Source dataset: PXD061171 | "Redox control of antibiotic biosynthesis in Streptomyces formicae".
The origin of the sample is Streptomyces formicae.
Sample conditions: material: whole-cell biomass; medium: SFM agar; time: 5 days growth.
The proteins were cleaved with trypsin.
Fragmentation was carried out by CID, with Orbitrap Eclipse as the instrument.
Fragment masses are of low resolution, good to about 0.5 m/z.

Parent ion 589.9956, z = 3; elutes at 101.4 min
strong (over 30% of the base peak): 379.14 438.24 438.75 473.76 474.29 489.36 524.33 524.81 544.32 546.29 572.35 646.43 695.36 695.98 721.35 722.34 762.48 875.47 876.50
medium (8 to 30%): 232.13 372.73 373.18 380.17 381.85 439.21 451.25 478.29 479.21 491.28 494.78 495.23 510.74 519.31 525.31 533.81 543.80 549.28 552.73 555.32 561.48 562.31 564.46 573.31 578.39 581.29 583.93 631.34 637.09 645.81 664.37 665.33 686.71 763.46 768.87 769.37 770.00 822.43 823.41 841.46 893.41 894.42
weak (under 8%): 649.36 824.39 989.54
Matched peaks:
232.13 → y2 +GR
379.14 → y3 +F
478.29 → y4 +V
549.28 → y5 +A
664.37 → y6 +D
721.35 → y7 +G
822.43 → y8 +T
893.41 → y9 +A
491.28 → b1 +[TMTpro]-W
562.31 → b2 +A
649.36 → b3 +S
762.48 → b4 +L
875.47 → b5 +L
524.81 → b7²⁺ +AT
552.73 → b8²⁺ +G
645.81 → b10²⁺ +DA
695.36 → b11²⁺ +V
769.37 → b12²⁺ +F
989.54 → y10-NH3
631.34 → b3-H2O
543.80 → b8-H2O²⁺
479.21 → y4 iso1
665.33 → y6 iso1
763.46 → b4 iso1
Peptide call: [TMTpro]-WASLLATGDAVFGR
Probability: 99%
Mods: a TMTpro tag on the N-terminus
Precursor mass error: +0.5 ppm
Taxon: Streptomyces formicae
Neutral mass: 1766.965 Da
Order taken from the database: G13-R14